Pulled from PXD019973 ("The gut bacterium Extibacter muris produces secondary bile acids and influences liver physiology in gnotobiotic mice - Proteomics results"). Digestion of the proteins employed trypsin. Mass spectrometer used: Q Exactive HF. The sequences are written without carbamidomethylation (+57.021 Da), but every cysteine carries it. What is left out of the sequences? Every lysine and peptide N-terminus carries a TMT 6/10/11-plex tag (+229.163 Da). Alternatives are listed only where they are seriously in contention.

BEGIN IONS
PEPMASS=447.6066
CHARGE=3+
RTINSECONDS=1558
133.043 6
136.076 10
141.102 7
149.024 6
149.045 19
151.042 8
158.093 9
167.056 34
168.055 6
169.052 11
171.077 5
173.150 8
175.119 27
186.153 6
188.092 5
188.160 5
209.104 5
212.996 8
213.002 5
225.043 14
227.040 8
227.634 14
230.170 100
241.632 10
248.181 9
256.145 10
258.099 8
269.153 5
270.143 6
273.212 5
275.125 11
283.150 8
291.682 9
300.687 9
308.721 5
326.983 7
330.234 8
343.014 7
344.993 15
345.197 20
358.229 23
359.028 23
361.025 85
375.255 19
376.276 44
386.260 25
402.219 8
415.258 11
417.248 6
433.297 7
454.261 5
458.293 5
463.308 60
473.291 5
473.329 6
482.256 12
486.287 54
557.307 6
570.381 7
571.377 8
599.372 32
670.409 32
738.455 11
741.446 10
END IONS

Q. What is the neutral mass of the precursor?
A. A neutral mass of 1339.798 Da follows from (m/z − 1.00728) × 3.

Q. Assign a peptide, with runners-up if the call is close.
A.
1. QQLAAHSK: 99%

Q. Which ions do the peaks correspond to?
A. {"cleaved tag": 230.17, "y3-H2O²⁺": 291.68, "y3²⁺": 300.69, "a1": 330.23, "b1": 358.23, "y1": 376.28, "a2": 458.29, "y2": 463.31, "b2": 486.29, "a3": 571.38, "b3": 599.37, "b4": 670.41, "b5": 741.45}

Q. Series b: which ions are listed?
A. b1, b2, b3, b4 and b5.

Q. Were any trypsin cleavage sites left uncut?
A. None.